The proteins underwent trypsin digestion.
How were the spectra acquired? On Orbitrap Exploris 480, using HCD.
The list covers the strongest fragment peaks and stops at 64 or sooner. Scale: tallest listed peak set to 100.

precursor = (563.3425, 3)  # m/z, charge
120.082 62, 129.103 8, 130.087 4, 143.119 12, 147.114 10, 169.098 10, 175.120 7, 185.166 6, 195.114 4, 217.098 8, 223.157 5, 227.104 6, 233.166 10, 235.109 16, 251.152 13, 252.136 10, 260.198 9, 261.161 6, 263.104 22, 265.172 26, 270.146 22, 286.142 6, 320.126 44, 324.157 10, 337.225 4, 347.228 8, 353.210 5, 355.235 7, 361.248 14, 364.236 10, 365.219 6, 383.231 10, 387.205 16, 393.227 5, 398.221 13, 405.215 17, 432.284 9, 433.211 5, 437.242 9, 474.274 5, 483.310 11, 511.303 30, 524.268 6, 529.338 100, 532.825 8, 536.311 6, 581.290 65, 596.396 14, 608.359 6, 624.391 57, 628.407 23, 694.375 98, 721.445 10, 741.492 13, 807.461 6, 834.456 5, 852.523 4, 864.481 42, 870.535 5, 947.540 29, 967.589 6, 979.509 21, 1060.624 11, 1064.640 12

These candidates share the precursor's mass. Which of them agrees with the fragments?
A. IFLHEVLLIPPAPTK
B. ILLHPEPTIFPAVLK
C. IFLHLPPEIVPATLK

Answer C: IFLHLPPEIVPATLK. b and y ions matched in the spectrum: 3 for A, 2 for B and 19 for C.

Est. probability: 99%
Peak labels: {"120.082": "F immonium", "129.103": "y1-H2O", "130.087": "y1-NH3", "147.114": "y1", "169.098": "int PA", "195.114": "int PP", "223.157": "int LH-CO", "227.104": "int PE", "233.166": "a2", "251.152": "int LH", "252.136": "int PAT-H2O", "260.198": "y2", "261.161": "b2", "265.172": "y5 2+", "270.146": "int PAT", "324.157": "int PPE", "361.248": "y3", "364.236": "int LHL", "383.231": "int PATL", "398.221": "int FLH", "432.284": "y4", "437.242": "int LPPE", "474.274": "b8 2+", "483.310": "a4", "511.303": "b4", "529.338": "y5", "532.825": "y10 2+", "536.311": "int PPEIV", "596.396": "a5", "624.391": "b5", "628.407": "y6", "721.445": "b6", "741.492": "y7", "852.523": "y8-H2O", "870.535": "y8", "947.540": "b8", "967.589": "y9", "1060.624": "b9", "1064.640": "y10"}